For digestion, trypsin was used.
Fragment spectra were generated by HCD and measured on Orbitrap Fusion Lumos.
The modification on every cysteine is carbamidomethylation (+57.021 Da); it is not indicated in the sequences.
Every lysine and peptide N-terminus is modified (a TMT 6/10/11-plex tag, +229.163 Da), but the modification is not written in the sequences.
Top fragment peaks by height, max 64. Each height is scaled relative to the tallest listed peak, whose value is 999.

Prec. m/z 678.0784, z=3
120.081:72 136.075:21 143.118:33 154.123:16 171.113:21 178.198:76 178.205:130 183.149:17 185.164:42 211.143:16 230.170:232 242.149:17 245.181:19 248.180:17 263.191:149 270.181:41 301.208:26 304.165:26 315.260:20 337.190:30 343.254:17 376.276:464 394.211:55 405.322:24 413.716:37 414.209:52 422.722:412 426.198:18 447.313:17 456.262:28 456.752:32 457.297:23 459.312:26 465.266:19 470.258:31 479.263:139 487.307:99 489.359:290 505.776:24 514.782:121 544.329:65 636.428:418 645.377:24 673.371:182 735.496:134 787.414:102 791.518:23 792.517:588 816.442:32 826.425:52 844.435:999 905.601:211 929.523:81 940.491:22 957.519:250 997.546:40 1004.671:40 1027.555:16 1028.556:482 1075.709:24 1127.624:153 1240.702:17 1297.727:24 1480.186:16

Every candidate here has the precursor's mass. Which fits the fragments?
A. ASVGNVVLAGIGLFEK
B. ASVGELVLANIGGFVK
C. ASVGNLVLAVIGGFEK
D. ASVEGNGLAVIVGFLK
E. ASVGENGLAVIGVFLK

Option E. Compare the matched b and y ions: 4 for A, 5 for B, 4 for C, 17 for D and 20 for E.

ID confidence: 99%
Fragment annotation: 120.081 = Imm-F, 143.118 = GL-CO internal, 171.113 = GL internal, 230.170 = intact tag, 242.149 = GLA internal, 245.181 = y2++, 270.181 = VIG internal, 301.208 = b1, 304.165 = GVF internal, 376.276 = y1, 459.312 = a3, 487.307 = b3, 489.359 = y2, 544.329 = b4, 636.428 = y3, 645.377 = a5, 673.371 = b5, 735.496 = y4, 787.414 = b6, 792.517 = y5, 816.442 = a7, 826.425 = b7-H2O, 844.435 = b7, 905.601 = y6, 929.523 = a8, 940.491 = b8-NH3, 957.519 = b8, 1004.671 = y7, 1028.556 = b9, 1075.709 = y8, 1127.624 = b10, 1240.702 = b11, 1297.727 = b12